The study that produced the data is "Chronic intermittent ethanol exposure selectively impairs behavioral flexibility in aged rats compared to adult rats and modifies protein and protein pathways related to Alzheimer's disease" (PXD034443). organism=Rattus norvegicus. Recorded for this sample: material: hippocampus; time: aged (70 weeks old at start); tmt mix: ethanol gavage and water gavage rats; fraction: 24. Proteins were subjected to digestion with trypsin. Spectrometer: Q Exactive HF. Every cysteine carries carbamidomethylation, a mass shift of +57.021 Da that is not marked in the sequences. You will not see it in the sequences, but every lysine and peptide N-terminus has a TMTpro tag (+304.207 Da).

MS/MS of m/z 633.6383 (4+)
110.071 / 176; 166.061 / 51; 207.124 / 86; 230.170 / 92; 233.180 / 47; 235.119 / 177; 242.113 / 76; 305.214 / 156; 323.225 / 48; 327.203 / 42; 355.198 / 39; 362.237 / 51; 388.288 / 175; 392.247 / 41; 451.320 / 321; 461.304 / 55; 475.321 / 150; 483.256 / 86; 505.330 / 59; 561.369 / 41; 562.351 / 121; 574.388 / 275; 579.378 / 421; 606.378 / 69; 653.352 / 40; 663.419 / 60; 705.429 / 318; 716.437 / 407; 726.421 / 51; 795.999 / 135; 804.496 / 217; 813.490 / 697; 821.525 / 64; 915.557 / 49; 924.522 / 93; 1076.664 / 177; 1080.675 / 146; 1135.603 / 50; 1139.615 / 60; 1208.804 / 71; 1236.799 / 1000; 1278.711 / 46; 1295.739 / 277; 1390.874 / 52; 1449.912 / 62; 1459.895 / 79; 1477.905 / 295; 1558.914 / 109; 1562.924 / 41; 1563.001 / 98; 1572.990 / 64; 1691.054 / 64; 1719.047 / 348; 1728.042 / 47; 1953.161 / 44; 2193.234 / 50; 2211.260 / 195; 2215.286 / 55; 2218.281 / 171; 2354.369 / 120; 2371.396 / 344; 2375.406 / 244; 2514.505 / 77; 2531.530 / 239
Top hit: GLVMVKPGSIQPHQK 99%
Calculated monoisotopic mass: 2530.5239 Da; Bond coverage: 13 of 14; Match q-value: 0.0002; Protein match: Elongation factor Tu, mitochondrial (Tufm, P85834); Residues whose order the peaks leave open: P7-G8
What each peak is: 110.071: imm(H) | 207.124: internal-PH-28 | 235.119: internal-PH | 242.113: internal-PGS | 305.214: cleaved tag | 355.198: internal-PGSI | 362.237: b1 | 451.320: y1 | 475.321: b2 | 483.256: internal-PGSIQ | 561.369: y2-18 | 562.351: y2-17 | 574.388: b3 | 579.378: y2 | 663.419: internal-MVK | 705.429: b4 | 716.437: y3 | 795.999: b10^2+ | 804.496: b5 | 813.490: y4 | 924.522: y5-17 | 1208.804: a6 | 1236.799: b6 | 1278.711: y9-17 | 1295.739: y9 | 1390.874: b8 | 1449.912: a9 | 1459.895: b9-18 | 1477.905: b9 | 1572.990: b10-18 | 1691.054: a11 | 1719.047: b11 | 1728.042: y10 | 1953.161: b13 | 2531.530: precursor